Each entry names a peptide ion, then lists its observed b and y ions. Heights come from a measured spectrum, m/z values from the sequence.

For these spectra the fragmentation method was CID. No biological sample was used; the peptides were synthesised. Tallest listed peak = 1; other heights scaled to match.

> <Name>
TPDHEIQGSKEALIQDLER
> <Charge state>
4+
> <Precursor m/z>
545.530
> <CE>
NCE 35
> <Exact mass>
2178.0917
mass;norm. int.;annotation
175.119;0.02;y(1)
266.640;0.01;y(4)++
304.162;0.06;y(2)
330.669;0.13;y(5)++
347.164;0.02;b(6)++
387.211;0.09;y(6)++
411.193;0.05;b(7)++
417.246;0.10;y(3)
469.569;0.13;b(13)+++
496.267;0.01;y(13)+++
507.263;0.13;b(14)+++
532.273;0.40;y(4)
533.962;0.03;y(14)+++
580.236;0.01;b(5)
588.292;0.11;b(16)+++
625.986;0.01;b(17)+++
647.307;0.07;b(12)++
651.357;0.01;y(11)++
660.331;0.38;y(5)
661.004;0.15;y(17)+++
679.867;0.11;y(12)++
693.320;0.06;b(6)
703.849;1.00;b(13)++
743.897;0.02;y(13)++
760.391;0.51;b(14)++
773.415;0.02;y(6)
821.379;0.02;b(7)
824.420;0.04;b(15)++
881.934;0.05;b(16)++
965.432;0.03;b(9)
//

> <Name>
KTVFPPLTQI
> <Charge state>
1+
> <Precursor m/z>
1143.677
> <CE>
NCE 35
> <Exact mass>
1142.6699
mass;norm. int.;annotation
571.345;0.04;y(5)
573.340;0.02;b(5)
668.398;1.00;y(6)
783.476;0.11;b(7)
815.466;0.18;y(7)
884.524;0.18;b(8)
1012.583;0.14;b(9)
1015.582;0.02;y(9)
//

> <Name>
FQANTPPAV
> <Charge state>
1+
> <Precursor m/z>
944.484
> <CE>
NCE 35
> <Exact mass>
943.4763
mass;norm. int.;annotation
286.176;0.04;y(3)
383.229;1.00;y(4)
484.277;0.11;y(5)
562.262;0.05;b(5)
598.320;0.04;y(6)
659.315;0.02;b(6)
669.357;0.06;y(7)
827.405;0.12;b(8)
//

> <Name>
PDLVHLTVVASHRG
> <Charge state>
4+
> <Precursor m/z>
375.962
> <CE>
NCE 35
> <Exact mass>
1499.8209
mass;norm. int.;annotation
185.103;0.31;y(3)++
213.087;0.16;b(2)
228.619;0.40;y(4)++
232.140;0.09;y(2)
242.473;0.04;y(7)+++
264.138;0.25;y(5)++
281.653;0.65;b(5)++
313.672;0.20;y(6)++
313.851;0.15;y(9)+++
326.171;0.19;b(3)
338.195;0.25;b(6)++
359.537;0.20;y(10)+++
363.206;0.25;y(7)++
369.199;0.53;y(3)
388.719;0.87;b(7)++
392.560;0.07;y(11)+++
413.730;0.45;y(8)++
423.903;0.24;b(12)+++
425.239;0.20;b(4)
430.254;0.27;y(12)+++
438.253;0.51;b(8)++
456.231;0.68;y(4)
468.597;0.71;y(13)+++
470.272;1.00;y(9)++
475.937;0.04;b(13)+++
487.787;0.37;b(9)++
523.306;0.13;b(10)++
527.268;0.61;y(5)
538.802;0.15;y(10)++
562.298;0.32;b(5)
566.822;0.08;b(11)++
588.336;0.11;y(11)++
626.337;0.17;y(6)
635.351;0.03;b(12)++
725.405;0.03;y(7)
776.430;0.03;b(7)
875.499;0.05;b(8)
//

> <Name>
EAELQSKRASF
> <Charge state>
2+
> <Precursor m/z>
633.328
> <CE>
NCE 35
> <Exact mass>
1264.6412
mass;norm. int.;annotation
201.087;0.12;b(2)
253.118;0.12;y(2)
330.130;0.19;b(3)
443.214;0.12;b(4)
468.767;1.00;y(8)++
471.754;0.25;b(8)++
480.257;0.44;y(4)
507.272;0.19;b(9)++
533.288;0.56;y(9)++
550.788;0.94;b(10)++
568.807;0.56;y(10)++
571.272;0.19;b(5)
608.352;0.31;y(5)
658.304;0.19;b(6)
695.383;1.00;y(6)
823.442;0.62;y(7)
936.526;0.25;y(8)
//

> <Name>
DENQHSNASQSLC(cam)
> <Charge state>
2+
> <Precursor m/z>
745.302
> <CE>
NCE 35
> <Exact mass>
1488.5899
mass;norm. int.;annotation
245.077;0.01;b(2)
292.133;0.21;y(2)
359.120;0.01;b(3)
379.165;0.38;y(3)
487.178;0.06;b(4)
492.194;0.02;b(9)++
507.223;0.14;y(4)
556.224;0.08;b(10)++
566.246;0.06;y(10)++
594.255;0.33;y(5)
599.740;0.22;b(11)++
623.267;0.16;y(11)++
624.237;0.18;b(5)
656.282;0.64;b(12)++
665.292;0.17;y(6)
687.789;0.13;y(12)++
711.269;0.10;b(6)
779.335;0.05;y(7)
825.312;0.21;b(7)
866.367;0.07;y(8)
896.349;0.64;b(8)
983.381;0.29;b(9)
1003.426;0.09;y(9)
1111.440;1.00;b(10)
1131.485;0.04;y(10)
1198.472;0.32;b(11)
1245.528;0.02;y(11)
1311.556;0.74;b(12)
//

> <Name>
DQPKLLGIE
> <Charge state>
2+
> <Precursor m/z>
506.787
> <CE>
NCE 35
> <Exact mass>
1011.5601
mass;norm. int.;annotation
148.060;0.03;y(1)
244.093;0.31;b(2)
261.145;0.03;y(2)
318.166;0.04;y(3)
341.146;0.06;b(3)
376.719;0.02;b(7)++
385.245;0.04;y(7)++
431.250;0.03;y(4)
433.261;0.11;b(8)++
449.274;0.02;y(8)++
469.241;0.03;b(4)
582.325;0.03;b(5)
672.429;0.02;y(6)
695.409;0.10;b(6)
752.430;0.06;b(7)
769.482;1.00;y(7)
865.514;0.22;b(8)
//

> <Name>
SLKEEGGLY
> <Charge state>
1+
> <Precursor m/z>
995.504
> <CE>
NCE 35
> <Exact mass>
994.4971
mass;norm. int.;annotation
329.218;0.03;b(3)
409.208;0.01;y(4)
458.261;0.22;b(4)
538.251;0.03;y(5)
587.304;0.26;b(5)
644.325;0.09;b(6)
667.293;0.11;y(6)
701.346;0.12;b(7)
795.388;0.41;y(7)
814.430;1.00;b(8)
908.472;0.02;y(8)
//

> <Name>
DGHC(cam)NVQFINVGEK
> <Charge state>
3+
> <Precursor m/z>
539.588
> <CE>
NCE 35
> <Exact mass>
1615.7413
mass;norm. int.;annotation
276.155;0.02;y(2)
310.115;0.02;b(3)
330.190;0.05;y(6)++
333.177;0.20;y(3)
342.132;0.33;b(6)++
403.724;0.28;y(7)++
406.161;0.57;b(7)++
432.245;0.06;y(4)
467.753;0.20;y(8)++
479.695;0.51;b(8)++
517.287;0.06;y(9)++
546.288;0.24;y(5)
584.188;0.11;b(5)
593.259;0.05;b(10)++
642.793;0.11;b(11)++
654.324;0.01;y(11)++
659.372;0.48;y(6)
671.304;0.06;b(12)++
683.257;0.24;b(6)
735.825;0.07;b(13)++
806.441;1.00;y(7)
811.315;0.17;b(7)
934.499;0.19;y(8)
958.384;0.07;b(8)
//

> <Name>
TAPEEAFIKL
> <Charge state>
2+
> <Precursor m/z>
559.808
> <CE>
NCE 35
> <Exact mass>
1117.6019
mass;norm. int.;annotation
173.092;0.02;b(2)
260.197;0.05;y(2)
473.766;1.00;y(8)++
494.261;0.08;b(9)++
520.349;0.02;y(4)
528.230;0.02;b(5)
599.267;0.03;b(6)
746.336;0.01;b(7)
859.420;0.09;b(8)
946.524;0.10;y(8)
987.515;0.02;b(9)
//

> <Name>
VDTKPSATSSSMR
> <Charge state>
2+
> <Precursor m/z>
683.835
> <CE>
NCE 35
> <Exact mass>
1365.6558
mass;norm. int.;annotation
316.150;0.02;b(3)
462.216;0.04;y(9)++
526.264;0.05;y(10)++
567.255;0.03;y(5)
576.788;0.52;y(11)++
634.301;0.02;y(12)++
668.303;0.03;y(6)
739.340;0.02;y(7)
826.372;0.03;y(8)
923.425;1.00;y(9)
//

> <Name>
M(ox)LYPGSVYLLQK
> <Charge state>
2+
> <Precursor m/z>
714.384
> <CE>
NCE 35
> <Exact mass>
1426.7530
mass;norm. int.;annotation
261.127;0.14;b(2)
388.255;0.01;y(3)
424.190;0.45;b(3)
501.340;0.01;y(4)
502.792;0.02;y(9)++
584.324;0.11;y(10)++
664.403;0.07;y(5)
665.296;0.02;b(6)
763.471;0.02;y(6)
764.365;0.02;b(7)
907.525;0.02;y(8)
1004.578;1.00;y(9)
1040.512;0.01;b(9)
1153.596;0.03;b(10)
1167.641;0.14;y(10)
1281.655;0.02;b(11)
//